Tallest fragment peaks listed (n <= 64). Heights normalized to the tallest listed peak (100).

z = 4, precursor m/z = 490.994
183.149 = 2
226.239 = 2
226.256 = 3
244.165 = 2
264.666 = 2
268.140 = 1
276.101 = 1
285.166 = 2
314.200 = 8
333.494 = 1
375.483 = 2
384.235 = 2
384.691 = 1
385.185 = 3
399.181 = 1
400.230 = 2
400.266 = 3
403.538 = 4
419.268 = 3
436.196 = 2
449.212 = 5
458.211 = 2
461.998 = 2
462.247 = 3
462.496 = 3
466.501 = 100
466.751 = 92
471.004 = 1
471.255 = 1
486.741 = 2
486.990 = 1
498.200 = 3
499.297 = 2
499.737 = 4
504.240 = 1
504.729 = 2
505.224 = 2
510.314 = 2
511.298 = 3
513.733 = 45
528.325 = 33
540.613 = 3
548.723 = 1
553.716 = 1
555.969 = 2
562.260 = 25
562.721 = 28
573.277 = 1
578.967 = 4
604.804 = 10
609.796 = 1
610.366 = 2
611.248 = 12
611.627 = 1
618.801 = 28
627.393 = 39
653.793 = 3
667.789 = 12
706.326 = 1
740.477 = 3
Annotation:
466.50,precursor-H3PO4 4+
466.75,precursor-H3PO4 4+ isotope
513.73,b9-H3PO4 2+
627.39,y5
528.33,y4
562.72,b9 2+
618.80,b11-H3PO4 2+
562.26,b10-H3PO4 2+
611.25,b10 2+
667.79,b11 2+
314.20,y5 2+
449.21,b8-H3PO4 2+
400.27,y3
511.30,y4-NH3
498.20,b8 2+
740.48,y6
419.27,y7 2+
510.31,y4-H2O
384.24,internal VQR
244.17,y2
610.37,y5-NH3
486.74,precursor-NH3 4+
555.97,y13 3+
375.48,b9 3+
285.17,internal QR
264.67,y4 2+
486.99,precursor-NH3 4+ isotope
573.28,b14 3+
553.72,b9-H2O 2+
384.69,b7-H3PO4 2+
Putative peptide: AGS[+79.9663]RREEEEPIVQRPK
Probability: 99%
Other contenders: none in contention
Calculated monoisotopic mass: 1959.9528 Da | Intensity explained: 87% | Taxon: Arabidopsis thaliana | Neutral mass: 1959.947 Da

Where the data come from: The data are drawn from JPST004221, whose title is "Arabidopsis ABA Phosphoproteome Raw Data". Organism(s): Arabidopsis thaliana. Experimental condition: strain: Col-0; genotype: wild type; material: root; treatment: abscisic acid (ABA); dose: 50 µM; time: 0 min; extract: phosphopeptide enrichment (HAMMOC). Cleavage enzyme: trypsin. Run on Q Exactive, fragmented with HCD.